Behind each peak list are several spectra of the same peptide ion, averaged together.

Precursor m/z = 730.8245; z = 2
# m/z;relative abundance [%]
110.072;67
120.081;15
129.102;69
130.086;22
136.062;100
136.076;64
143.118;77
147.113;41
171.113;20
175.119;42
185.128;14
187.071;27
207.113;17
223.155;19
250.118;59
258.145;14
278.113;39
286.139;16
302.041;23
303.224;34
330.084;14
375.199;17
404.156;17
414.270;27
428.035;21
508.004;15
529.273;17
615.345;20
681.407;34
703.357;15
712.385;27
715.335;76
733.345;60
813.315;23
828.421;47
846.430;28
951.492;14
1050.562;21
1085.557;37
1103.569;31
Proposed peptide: NYGSLIGEAT(ph)AER [low, 55%]; else NYGS(ph)LIGEATAER [low, 45%]
Localization is not certain.
Explained peaks (first sequence): {"136.08": "Y immonium", "175.12": "y1", "250.12": "a2", "258.15": "internal GSL", "278.11": "b2", "375.20": "y3", "404.16": "b4-18", "529.27": "y5-98", "715.34": "y7-98", "813.32": "y7", "828.42": "y8-98", "1085.56": "y11-98"}

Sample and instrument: Biological source: Escherichia coli. For these spectra the fragmentation method was HCD.